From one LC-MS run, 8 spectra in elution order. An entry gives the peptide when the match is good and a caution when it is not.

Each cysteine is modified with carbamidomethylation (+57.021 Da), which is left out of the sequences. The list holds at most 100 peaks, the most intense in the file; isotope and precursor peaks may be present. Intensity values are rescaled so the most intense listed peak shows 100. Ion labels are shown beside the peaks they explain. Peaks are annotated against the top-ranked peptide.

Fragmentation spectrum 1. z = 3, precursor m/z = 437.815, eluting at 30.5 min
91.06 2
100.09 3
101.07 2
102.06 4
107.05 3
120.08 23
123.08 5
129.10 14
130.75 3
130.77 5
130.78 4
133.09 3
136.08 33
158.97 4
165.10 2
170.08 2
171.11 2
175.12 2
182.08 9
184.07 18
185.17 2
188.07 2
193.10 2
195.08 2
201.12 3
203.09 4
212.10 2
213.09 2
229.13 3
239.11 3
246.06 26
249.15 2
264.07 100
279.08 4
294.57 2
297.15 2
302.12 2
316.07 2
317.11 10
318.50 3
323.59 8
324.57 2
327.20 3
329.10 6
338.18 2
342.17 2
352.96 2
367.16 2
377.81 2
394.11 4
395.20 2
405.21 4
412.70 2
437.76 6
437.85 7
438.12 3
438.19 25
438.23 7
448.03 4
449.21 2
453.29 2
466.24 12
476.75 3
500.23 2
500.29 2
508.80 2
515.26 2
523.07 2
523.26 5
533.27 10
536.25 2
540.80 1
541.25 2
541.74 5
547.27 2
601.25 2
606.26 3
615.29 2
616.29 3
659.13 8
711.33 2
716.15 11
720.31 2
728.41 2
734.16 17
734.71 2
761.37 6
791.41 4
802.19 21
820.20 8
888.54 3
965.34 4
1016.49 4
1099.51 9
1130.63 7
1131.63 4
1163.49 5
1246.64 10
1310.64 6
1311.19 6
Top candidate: no reliable match

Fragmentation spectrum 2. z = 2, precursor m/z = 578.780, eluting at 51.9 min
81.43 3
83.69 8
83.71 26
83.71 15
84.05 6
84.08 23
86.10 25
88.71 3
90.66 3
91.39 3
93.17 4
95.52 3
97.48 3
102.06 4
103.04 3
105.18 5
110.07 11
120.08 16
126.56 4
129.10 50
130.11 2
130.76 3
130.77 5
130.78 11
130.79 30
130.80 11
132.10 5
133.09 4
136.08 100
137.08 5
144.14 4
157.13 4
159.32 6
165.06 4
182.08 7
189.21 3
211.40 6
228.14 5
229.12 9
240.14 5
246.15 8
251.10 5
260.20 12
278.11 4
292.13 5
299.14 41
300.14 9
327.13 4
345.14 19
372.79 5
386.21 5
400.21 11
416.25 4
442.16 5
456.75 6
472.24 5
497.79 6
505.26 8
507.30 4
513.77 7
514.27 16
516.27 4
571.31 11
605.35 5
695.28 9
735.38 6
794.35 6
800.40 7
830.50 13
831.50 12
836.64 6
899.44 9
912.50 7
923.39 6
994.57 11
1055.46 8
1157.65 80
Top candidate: none found

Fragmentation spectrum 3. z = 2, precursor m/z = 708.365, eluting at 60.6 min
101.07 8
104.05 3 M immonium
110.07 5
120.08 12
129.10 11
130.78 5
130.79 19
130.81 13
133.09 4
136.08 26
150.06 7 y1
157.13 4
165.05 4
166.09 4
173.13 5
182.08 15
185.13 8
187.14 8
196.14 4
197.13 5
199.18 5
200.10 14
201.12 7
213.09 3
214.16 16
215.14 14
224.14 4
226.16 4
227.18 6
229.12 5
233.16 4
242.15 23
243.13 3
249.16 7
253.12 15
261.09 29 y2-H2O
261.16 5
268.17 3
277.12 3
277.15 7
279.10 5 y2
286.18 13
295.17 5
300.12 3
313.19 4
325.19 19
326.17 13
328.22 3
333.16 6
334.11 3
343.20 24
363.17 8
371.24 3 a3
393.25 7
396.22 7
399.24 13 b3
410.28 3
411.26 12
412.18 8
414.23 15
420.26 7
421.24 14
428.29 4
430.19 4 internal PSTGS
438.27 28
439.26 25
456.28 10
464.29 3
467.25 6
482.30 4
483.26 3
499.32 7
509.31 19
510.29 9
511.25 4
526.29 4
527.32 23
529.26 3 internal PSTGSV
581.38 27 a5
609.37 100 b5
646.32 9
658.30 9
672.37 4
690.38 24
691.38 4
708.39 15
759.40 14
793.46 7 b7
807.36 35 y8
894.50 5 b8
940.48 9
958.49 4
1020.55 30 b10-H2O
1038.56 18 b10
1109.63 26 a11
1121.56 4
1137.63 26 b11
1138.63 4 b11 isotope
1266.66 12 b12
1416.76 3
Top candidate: REIPIPSTGSVEM
Assignment confidence: near certain
Mods: none | Elemental formula: C60H102N16O21S | Calculated mass: 1414.7126 Da

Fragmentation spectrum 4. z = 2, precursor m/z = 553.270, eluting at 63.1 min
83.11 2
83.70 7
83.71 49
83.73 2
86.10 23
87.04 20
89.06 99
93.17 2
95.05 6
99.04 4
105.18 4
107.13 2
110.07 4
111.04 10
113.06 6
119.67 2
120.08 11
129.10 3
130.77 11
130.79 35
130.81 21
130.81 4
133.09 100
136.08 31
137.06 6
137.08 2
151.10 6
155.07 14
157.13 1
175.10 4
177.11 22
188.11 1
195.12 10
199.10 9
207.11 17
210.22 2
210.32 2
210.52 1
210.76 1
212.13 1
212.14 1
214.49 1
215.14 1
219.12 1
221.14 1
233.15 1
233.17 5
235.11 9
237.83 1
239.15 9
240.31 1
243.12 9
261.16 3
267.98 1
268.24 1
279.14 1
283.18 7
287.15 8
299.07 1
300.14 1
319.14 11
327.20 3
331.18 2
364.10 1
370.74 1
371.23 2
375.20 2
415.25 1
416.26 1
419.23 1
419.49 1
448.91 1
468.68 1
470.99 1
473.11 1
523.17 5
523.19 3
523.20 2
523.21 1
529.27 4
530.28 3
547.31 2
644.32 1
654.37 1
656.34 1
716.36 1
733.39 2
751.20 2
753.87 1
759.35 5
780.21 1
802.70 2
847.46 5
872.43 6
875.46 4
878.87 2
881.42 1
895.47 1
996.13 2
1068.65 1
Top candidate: unassigned

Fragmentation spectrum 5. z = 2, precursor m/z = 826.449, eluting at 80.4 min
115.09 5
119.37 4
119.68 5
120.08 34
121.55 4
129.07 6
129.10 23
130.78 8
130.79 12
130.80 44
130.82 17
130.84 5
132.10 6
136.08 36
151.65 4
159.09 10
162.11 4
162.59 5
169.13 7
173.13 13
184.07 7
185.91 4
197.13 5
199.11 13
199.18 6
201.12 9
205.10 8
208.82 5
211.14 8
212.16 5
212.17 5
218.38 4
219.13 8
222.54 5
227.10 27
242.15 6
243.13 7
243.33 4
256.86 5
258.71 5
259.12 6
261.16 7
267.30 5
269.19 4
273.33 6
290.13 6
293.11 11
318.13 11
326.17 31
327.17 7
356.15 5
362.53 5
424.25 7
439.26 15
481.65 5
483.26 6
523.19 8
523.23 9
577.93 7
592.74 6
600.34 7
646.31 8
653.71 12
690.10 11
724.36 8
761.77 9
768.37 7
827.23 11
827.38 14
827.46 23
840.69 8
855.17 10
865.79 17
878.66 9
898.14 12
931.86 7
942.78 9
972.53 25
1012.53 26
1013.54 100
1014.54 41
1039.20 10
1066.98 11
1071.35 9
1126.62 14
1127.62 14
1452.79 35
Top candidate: unidentified

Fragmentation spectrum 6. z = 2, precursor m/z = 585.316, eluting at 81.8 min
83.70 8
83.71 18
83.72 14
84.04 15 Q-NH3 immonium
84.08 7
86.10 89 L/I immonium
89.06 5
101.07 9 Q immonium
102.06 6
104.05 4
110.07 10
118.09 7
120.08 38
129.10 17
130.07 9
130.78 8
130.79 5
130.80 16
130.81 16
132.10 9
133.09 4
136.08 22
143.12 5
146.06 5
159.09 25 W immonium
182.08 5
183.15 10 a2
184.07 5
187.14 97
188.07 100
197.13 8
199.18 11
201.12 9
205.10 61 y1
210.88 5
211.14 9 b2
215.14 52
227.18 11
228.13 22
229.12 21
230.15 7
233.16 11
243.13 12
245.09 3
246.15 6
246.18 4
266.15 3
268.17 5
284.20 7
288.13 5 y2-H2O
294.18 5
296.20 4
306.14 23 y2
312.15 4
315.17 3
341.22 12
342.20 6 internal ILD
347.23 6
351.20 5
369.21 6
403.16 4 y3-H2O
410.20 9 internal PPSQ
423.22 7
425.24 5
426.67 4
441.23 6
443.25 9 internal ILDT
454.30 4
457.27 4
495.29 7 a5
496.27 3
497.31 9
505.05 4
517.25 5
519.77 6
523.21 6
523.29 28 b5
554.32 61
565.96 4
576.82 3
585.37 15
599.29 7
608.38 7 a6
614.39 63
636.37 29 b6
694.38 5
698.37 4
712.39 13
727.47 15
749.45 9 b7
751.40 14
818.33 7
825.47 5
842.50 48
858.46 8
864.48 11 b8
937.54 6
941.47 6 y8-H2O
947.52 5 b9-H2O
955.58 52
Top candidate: LPPSQILDTW
Assignment confidence: very likely
Mods: none | Elemental formula: C55H84N12O16 | Calculated mass: 1168.6128 Da

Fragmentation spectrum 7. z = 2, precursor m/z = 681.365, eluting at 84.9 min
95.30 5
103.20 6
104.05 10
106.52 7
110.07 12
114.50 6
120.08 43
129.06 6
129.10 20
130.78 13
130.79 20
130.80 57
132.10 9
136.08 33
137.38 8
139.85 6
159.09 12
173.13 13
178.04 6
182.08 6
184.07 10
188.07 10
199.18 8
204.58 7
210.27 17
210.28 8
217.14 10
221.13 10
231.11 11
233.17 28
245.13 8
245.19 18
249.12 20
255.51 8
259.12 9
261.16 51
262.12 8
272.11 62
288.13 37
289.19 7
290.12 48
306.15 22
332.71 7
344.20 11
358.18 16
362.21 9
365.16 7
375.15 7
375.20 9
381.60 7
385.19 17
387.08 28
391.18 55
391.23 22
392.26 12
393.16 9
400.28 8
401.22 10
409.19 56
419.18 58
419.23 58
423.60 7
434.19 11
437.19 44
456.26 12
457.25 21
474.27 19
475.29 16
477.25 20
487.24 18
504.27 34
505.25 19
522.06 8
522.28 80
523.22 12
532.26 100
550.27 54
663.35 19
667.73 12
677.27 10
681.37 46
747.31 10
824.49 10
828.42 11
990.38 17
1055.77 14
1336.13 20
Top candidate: no confident match

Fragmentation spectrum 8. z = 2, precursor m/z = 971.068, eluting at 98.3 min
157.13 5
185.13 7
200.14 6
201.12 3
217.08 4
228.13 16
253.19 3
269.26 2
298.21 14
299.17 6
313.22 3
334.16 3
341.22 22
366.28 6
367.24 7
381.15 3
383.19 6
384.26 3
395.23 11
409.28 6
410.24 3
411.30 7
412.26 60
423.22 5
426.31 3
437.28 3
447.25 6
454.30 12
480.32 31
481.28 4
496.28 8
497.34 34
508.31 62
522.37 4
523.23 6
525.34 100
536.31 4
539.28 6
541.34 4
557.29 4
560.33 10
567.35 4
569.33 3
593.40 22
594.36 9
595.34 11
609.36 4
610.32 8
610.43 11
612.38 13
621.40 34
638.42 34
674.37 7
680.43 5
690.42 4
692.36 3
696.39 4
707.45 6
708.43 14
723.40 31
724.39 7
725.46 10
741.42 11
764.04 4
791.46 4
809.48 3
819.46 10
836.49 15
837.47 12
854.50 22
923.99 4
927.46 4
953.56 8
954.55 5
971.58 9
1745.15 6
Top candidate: not identified

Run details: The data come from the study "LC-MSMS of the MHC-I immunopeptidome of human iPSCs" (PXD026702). Sample: Homo sapiens. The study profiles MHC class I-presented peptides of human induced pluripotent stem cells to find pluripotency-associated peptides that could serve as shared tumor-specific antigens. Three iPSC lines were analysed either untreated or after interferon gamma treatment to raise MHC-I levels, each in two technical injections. Sample details: strain: Fibro-iPSC; material: cells; treatment: interferon gamma; dose: 40 ng/mL; time: 72 hours; extract: MHC class I immunoprecipitation (W6/32). Keep in mind that nobody digested this sample with a protease before measuring it. Instrument = Q Exactive HF.